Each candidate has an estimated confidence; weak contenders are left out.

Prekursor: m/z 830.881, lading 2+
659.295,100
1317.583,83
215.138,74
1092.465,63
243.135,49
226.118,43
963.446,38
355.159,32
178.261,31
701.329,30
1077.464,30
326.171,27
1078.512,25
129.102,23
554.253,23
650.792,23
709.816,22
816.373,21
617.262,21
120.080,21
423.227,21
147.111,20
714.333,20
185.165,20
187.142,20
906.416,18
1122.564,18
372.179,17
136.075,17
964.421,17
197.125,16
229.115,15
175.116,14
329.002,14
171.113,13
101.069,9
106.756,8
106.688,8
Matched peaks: 101.069: immonium Q | 120.080: immonium F | 129.102: y1-H2O | 147.111: y1 | 215.138: a2 | 226.118: int(PQ) | 243.135: b2 | 326.171: b3-H2O | 355.159: int(PQE) | 423.227: y3 | 650.792: y10-NH3++ | 659.295: y10++ | 701.329: y5 | 709.816: y11++ | 816.373: y6 | 963.446: y7 | 1092.465: y8 | 1317.583: y10
Suggested sequence: ELTPQEFDFMFEK
Estimated probability: 99%
Lower-ranked matches: none found
PTMs: none
Chemical formula: C77H109N15O24S
Calculated monoisotopic mass: 1659.7491 Da
Share of listed intensity explained: 66%
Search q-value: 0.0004
Neutral mass: 1659.747 Da
Order not fixed by the main ion series: E1-L2, P4-Q5, F9-M10, F11-E12

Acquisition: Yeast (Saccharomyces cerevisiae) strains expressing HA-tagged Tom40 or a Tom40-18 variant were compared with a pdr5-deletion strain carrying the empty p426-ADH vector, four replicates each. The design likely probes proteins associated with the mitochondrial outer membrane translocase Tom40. Experimental condition: organism: Saccharomyces cerevisiae. The protein sample was treated with trypsin for digestion. Fragmented by HCD.